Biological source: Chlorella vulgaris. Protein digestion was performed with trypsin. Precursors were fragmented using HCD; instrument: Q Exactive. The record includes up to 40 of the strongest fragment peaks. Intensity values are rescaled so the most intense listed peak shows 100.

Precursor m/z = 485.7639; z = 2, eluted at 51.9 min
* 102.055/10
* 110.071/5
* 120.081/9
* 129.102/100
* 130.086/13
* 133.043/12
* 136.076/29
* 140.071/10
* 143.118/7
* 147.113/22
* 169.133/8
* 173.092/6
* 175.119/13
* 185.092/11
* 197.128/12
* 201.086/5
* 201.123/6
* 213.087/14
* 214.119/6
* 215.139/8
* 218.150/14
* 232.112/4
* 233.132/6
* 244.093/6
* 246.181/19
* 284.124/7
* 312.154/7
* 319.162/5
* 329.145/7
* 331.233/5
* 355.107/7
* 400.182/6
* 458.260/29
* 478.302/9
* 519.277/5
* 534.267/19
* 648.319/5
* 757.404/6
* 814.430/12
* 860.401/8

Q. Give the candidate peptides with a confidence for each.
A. [Carbamidomethyl]-VGDALPDVK, 85% or another sequence or form, 15%

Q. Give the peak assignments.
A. 129.102: a1; 130.086: y1-17; 147.113: y1; 185.092: int PD-28; 213.087: int PD; 214.119: b2; 244.093: int GDA; 246.181: y2; 312.154: int PDV; 329.145: b3; 400.182: b4; 458.260: y4; 757.404: y7; 814.430: y8

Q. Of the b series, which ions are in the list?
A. b2, b3 and b4.

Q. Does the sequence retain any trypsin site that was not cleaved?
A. Count: 0.

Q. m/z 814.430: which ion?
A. For m/z 814.430, the assignment is y8: the last 8 residues (GDALPDVK), charge 1+.